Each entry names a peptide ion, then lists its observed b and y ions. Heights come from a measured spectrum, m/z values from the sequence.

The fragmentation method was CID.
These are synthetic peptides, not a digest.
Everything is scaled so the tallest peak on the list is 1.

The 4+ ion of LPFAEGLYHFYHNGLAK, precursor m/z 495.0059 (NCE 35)
774.883|1.00 y13^2
710.362|0.61 y12^2
625.309|0.40 y10^2
543.778|0.23 y9^2
211.144|0.21 b2
502.298|0.16 y5
454.903|0.16 y11^3
587.291|0.15 b15^3
549.597|0.14 b14^3
362.854|0.14 y9^3
516.925|0.14 y13^3
530.589|0.13 b13^3
681.851|0.12 y11^2
417.209|0.12 y10^3
615.314|0.10 b6
802.421|0.10 y7
388.255|0.09 y4
588.298|0.08 b10^2
728.398|0.07 b7
514.764|0.06 b9^2
358.213|0.06 b3
558.292|0.06 b5
639.357|0.04 y6
218.150|0.04 y2
401.714|0.04 y7^2
429.250|0.03 b4
949.489|0.03 y8
823.891|0.03 b14^2
320.182|0.03 y6^2
891.461|0.02 b8
251.653|0.02 y5^2
331.234|0.02 y3
915.952|0.01 b16^2
147.113|0.01 y1
317.168|0.01 y8^3
213.791|0.01 y6^3
1086.548|0.01 y9
932.462|0.01 y16^2
1175.588|0.01 b10
1338.652|0.01 b11
268.145|0.01 y7^3
1249.611|0.01 y10
166.121|0.01 y3^2

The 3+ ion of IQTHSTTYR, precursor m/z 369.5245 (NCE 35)
433.212|1.00 y7^2
497.241|0.44 y8^2
242.150|0.21 b2
480.257|0.14 b4
439.230|0.09 y3
284.148|0.06 b5^2
240.632|0.06 b4^2
540.278|0.05 y4
627.310|0.05 y5
314.158|0.04 y5^2
175.119|0.03 y1
334.672|0.02 b6^2
270.642|0.01 y4^2
338.182|0.01 y2
382.688|0.01 y6^2
343.198|0.01 b3
220.119|0.01 y3^2
567.289|0.01 b5
764.369|0.01 y6
385.196|0.01 b7^2
668.336|0.01 b6

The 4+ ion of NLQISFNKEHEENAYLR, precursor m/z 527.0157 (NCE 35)
583.957|1.00 y14^3
664.338|0.31 y16^3
228.134|0.19 b2
451.266|0.19 y3
288.203|0.09 y2
827.895|0.08 b14^2
490.572|0.08 b12^3
356.193|0.07 b3
792.376|0.06 b13^2
636.346|0.06 y5
447.558|0.04 b11^3
447.719|0.04 y7^2
775.373|0.04 y12^2
469.277|0.04 b4
701.839|0.03 y11^2
670.833|0.03 b11^2
226.137|0.03 y3^2
175.119|0.03 y1
765.389|0.03 y6
468.229|0.02 y11^3
522.303|0.02 y4
703.377|0.02 b6
606.312|0.02 b10^2
473.261|0.02 b8^2
644.315|0.01 b16^3
430.214|0.01 y10^3
387.516|0.01 y9^3
735.355|0.01 b12^2
909.426|0.01 b15^2
556.309|0.01 b5
537.783|0.01 b9^2
875.431|0.01 y14^2
383.198|0.01 y6^2
894.432|0.01 y7
404.544|0.01 b10^3
318.677|0.01 y5^2
1031.490|0.01 y8
817.420|0.01 b7
1160.533|0.01 y9
965.968|0.01 b16^2

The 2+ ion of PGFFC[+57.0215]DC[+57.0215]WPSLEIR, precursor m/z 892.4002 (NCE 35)
714.414|1.00 y6
1060.524|0.48 y8
724.276|0.37 b6
1335.582|0.27 y10
1175.551|0.26 y9
1070.386|0.22 b8
617.362|0.21 y5
900.494|0.18 y7
1482.650|0.14 y11
1496.597|0.10 b12
1167.439|0.10 b9
417.246|0.08 y3
288.203|0.07 y2
609.249|0.07 b5
302.150|0.06 b3
1367.555|0.05 b11
1609.681|0.05 b13
449.218|0.05 b4
530.330|0.03 y4
884.307|0.02 b7
815.363|0.02 y12^2
1686.740|0.02 y13
1254.471|0.02 b10
1629.719|0.02 y12
668.295|0.01 y10^2
843.874|0.01 y13^2
588.279|0.01 y9^2

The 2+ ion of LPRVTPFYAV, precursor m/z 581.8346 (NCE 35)
523.295|1.00 b9^2
487.777|0.21 b8^2
974.546|0.15 b8
567.361|0.10 b5
811.482|0.08 b7
596.308|0.06 y5
1045.583|0.04 b9
189.123|0.04 y2
352.187|0.02 y3
525.293|0.02 y9^2
367.245|0.01 b3
697.356|0.01 y6
499.255|0.01 y4
796.424|0.01 y7
406.245|0.01 b7^2
284.184|0.01 b5^2
952.525|0.01 y8
211.144|0.01 b2
1049.578|0.01 y9
664.414|0.01 b6

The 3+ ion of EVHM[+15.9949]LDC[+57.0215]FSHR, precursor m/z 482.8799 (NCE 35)
353.658|1.00 y5^2
609.761|0.80 y9^2
467.714|0.62 y7^2
399.210|0.45 y3
541.231|0.31 y8^2
411.172|0.29 y6^2
175.119|0.27 y1
257.110|0.26 b4^2
546.278|0.25 y4
706.309|0.16 y5
451.181|0.14 b7^2
741.324|0.12 b6
312.178|0.12 y2
371.165|0.12 b6^2
273.643|0.10 y4^2
636.760|0.08 b10^2
659.295|0.08 y10^2
366.177|0.07 b3
200.109|0.07 y3^2
513.213|0.06 b4
524.715|0.06 b8^2
229.118|0.05 b2
568.231|0.04 b9^2
901.354|0.04 b7
156.593|0.02 y2^2
626.297|0.02 b5
821.336|0.01 y6
934.420|0.01 y7

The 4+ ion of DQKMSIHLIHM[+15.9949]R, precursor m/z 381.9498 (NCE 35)
427.902|1.00 y10^3
411.724|0.48 y6^2
511.782|0.22 y8^2
459.213|0.17 y3
401.882|0.17 b10^3
468.266|0.16 y7^2
322.154|0.16 y2
572.297|0.13 y4
244.093|0.13 b2
577.302|0.12 y9^2
341.524|0.11 y8^3
590.260|0.08 b5
356.195|0.08 b9^3
503.228|0.07 b4
450.893|0.06 b11^3
477.247|0.06 b8^2
372.188|0.06 b3
286.652|0.05 y4^2
230.110|0.05 y3^2
385.204|0.05 y9^3
420.705|0.05 b7^2
533.789|0.05 b9^2
312.513|0.04 y7^3
685.381|0.04 y5
470.588|0.04 y11^3
175.119|0.03 y1
295.634|0.02 b5^2
703.344|0.02 b6
252.118|0.02 b4^2
191.437|0.02 y4^3
602.319|0.01 b10^2
641.350|0.01 y10^2
229.132|0.01 y5^3
318.501|0.01 b8^3
186.598|0.01 b3^2
822.440|0.01 y6
705.379|0.01 y11^2
840.403|0.01 b7
953.487|0.01 b8
935.524|0.01 y7
1066.571|0.01 b9

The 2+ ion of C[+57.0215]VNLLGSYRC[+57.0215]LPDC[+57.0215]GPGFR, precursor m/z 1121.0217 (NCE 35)
1548.730|1.00 b13
693.314|0.77 y6
905.393|0.15 y8
1336.650|0.12 b11
532.271|0.07 b9^2
1178.508|0.06 y10
1708.760|0.05 b14
1223.566|0.05 b10
1018.477|0.05 y9
991.472|0.05 y17^2
1063.535|0.05 b9
487.233|0.04 b4
533.283|0.04 y5
821.367|0.04 y14^2
934.451|0.04 y16^2
612.287|0.03 b10^2
1033.966|0.03 b18^2
1765.782|0.03 b15
808.341|0.03 y7
877.909|0.03 y15^2
744.371|0.02 b7
476.262|0.02 y4
509.742|0.02 y9^2
374.149|0.02 b3
1041.006|0.02 y18^2
749.340|0.02 y12^2
792.856|0.02 y13^2
907.434|0.02 b8
600.317|0.02 b5
1641.726|0.02 y14
657.339|0.01 b6
1919.856|0.01 b17
717.355|0.01 b12^2
1754.810|0.01 y15
883.395|0.01 b15^2
1497.673|0.01 y12
1981.937|0.01 y17
322.187|0.01 y2
774.869|0.01 b13^2
379.209|0.01 y3

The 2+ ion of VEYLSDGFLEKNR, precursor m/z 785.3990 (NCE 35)
671.344|1.00 y11^2
863.473|0.98 y7
1065.532|0.67 y9
978.500|0.25 y8
589.812|0.21 y10^2
392.182|0.21 b3
735.865|0.19 y12^2
659.383|0.17 y5
546.299|0.16 y4
707.325|0.16 b6
1178.616|0.15 y10
417.257|0.15 y3
1341.680|0.10 y11
533.270|0.09 y9^2
806.452|0.08 y6
1153.541|0.05 b10
505.266|0.05 b4
289.162|0.04 y2
911.415|0.04 b8
229.118|0.04 b2
432.240|0.03 y7^2
1024.499|0.03 b9
1395.679|0.02 b12
592.298|0.02 b5
489.754|0.02 y8^2
764.346|0.01 b7
1281.636|0.01 b11
641.322|0.01 b11^2
1470.722|0.01 y12
698.343|0.01 b12^2
403.730|0.01 y6^2

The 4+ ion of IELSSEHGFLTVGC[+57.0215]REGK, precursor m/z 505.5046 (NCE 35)
592.961|1.00 y16^3
635.976|0.17 y17^3
555.267|0.13 y15^3
243.134|0.08 b2
526.256|0.03 y14^3
612.314|0.02 y11^2
832.396|0.02 y15^2
605.961|0.02 b16^3
680.843|0.01 y12^2
497.245|0.01 y13^3
788.880|0.01 y14^2
454.231|0.01 y12^3
204.134|0.01 y2
356.218|0.01 b3
706.330|0.01 y6
745.364|0.01 y13^2
583.803|0.01 y10^2
453.727|0.01 y8^2
403.203|0.01 y7^2
805.398|0.01 y7
398.695|0.01 b7^2
353.669|0.01 y6^2
607.806|0.01 b11^2
657.340|0.01 b12^2
443.250|0.01 b4
659.325|0.01 b6
557.282|0.01 b10^2
562.947|0.01 b15^3
489.278|0.01 y4
530.282|0.01 b5
427.206|0.01 b8^2
245.143|0.01 y4^2
510.269|0.01 y9^2
649.309|0.01 y5
843.917|0.01 b15^2
389.538|0.01 y10^3
624.969|0.01 b17^3
408.545|0.01 y11^3
906.446|0.01 y8
269.138|0.01 y7^3
1000.473|0.01 b9
685.851|0.01 b13^2
853.405|0.01 b8
796.384|0.01 b7
1113.557|0.01 b10
236.115|0.01 y6^3
333.177|0.01 y3
1166.599|0.01 y10
302.820|0.01 y8^3
217.108|0.01 y5^3

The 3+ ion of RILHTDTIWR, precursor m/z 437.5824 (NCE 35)
368.709|1.00 b6^2
575.330|0.98 y4
520.335|0.77 b4
260.671|0.60 b4^2
690.357|0.54 y5
383.277|0.50 b3
311.195|0.43 b5^2
791.405|0.38 y6
361.198|0.35 y2
288.169|0.27 y4^2
474.282|0.26 y3
419.233|0.23 b7^2
396.206|0.23 y6^2
521.277|0.22 y8^2
475.775|0.09 b8^2
175.119|0.08 y1
464.735|0.07 y7^2
270.192|0.05 b2
568.814|0.05 b9^2
950.542|0.02 b8
237.645|0.02 y3^2
621.383|0.02 b5
736.410|0.01 b6
837.458|0.01 b7
181.103|0.01 y2^2
1041.548|0.01 y8
928.464|0.01 y7
192.142|0.01 b3^2